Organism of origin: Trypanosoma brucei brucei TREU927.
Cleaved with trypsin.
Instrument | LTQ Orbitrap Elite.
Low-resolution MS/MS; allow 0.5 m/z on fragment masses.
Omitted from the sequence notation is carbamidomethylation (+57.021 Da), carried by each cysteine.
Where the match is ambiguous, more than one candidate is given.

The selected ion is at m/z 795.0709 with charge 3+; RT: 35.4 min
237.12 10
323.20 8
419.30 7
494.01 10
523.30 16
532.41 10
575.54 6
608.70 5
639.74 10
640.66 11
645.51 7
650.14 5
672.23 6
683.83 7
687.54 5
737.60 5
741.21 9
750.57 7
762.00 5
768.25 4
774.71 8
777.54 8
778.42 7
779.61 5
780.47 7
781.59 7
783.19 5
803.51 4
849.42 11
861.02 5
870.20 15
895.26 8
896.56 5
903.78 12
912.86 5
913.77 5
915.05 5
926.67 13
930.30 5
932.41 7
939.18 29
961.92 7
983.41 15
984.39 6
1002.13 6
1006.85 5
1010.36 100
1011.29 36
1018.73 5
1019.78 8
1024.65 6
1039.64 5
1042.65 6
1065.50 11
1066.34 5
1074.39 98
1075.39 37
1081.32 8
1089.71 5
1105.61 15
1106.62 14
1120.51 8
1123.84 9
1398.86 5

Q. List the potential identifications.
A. HVKPPKPSDYESDEELILMR - near certain

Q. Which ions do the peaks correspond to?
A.
419.30 y3
532.41 y4
645.51 y5
774.71 y6
903.78 y7
1018.73 y8
1105.61 y9
1010.36 y17²⁺
1074.39 y18²⁺
1123.84 y19²⁺
237.12 b2
687.54 b6
494.01 b9²⁺
575.54 b10²⁺
639.74 b11²⁺
741.21 b13²⁺
870.20 b15²⁺
926.67 b16²⁺
983.41 b17²⁺
1039.64 b18²⁺
1065.50 y18-H2O²⁺ or y18-NH3²⁺

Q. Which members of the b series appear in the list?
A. b2, b6, b9, b10, b11, b13, b15, b16, b17 and b18.

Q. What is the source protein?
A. NADH dehydrogenase [ubiquinone] 1 alpha subcomplex assembly factor 3 (Tb11.01.1500, Q383V4), residues 127 to 146.

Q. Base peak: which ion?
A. Identity of m/z 1010.36: y17²⁺ - the last 17 residues (PPKPSDYESDEELILMR), charge 2+.